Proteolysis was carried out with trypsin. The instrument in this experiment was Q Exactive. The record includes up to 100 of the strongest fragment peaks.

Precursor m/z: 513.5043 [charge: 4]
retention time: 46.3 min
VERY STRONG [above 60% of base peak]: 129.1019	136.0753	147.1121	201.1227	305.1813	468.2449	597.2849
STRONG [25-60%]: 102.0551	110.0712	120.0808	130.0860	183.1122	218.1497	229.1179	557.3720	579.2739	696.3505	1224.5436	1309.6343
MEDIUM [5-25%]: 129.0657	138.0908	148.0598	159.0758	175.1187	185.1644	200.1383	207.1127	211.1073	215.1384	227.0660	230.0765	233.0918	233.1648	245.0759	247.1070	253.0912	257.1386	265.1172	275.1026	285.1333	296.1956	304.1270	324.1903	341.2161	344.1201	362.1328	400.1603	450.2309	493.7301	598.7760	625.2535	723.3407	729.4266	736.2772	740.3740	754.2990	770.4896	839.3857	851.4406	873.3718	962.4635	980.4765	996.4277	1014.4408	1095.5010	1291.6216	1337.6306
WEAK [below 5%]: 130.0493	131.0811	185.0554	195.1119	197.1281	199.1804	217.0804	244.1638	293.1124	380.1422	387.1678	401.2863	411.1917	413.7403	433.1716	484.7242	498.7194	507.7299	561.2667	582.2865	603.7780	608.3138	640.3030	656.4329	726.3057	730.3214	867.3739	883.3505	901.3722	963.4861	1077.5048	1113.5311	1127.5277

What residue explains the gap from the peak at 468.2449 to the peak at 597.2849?
The separation is 129.0400, consistent with glutamate (E) at residue mass 129.0426.

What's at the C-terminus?
Lysine (K).

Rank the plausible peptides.
EVIFHDKEDELVEYSAK
How sure: firm, 99%
Other contenders: -

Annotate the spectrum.
a1: 102.0551
H immonium: 110.0712
F immonium: 120.0808
y1-H2O: 129.1019
y1-NH3: 130.0860
internal-SA-CO: 131.0811
Y immonium: 136.0753
y1: 147.1121
internal-SA: 159.0758
y2-H2O: 200.1383
a2: 201.1227
b2-H2O: 211.1073
internal-ED-CO: 217.0804
y2: 218.1497
internal-ED-H2O: 227.0660
b2: 229.1179
internal-ED: 245.0759
internal-HD: 253.0912
internal-FH-CO: 257.1386
internal-EY-CO: 265.1172
internal-EY-H2O: 275.1026
internal-FH: 285.1333
internal-EY: 293.1124
y3: 305.1813
b3-H2O: 324.1903
internal-EYS-H2O: 362.1328
internal-EYS: 380.1422
internal-FHD: 400.1603
y4-H2O: 450.2309
y4: 468.2449
y5-H2O: 579.2739
y5: 597.2849
b5-H2O: 608.3138
y6: 696.3505
b6-H2O: 723.3407
b7-H2O: 851.4406
b8-H2O: 980.4765
b9-H2O: 1095.5010
b9: 1113.5311
b10-H2O: 1224.5436
b11-H2O: 1337.6306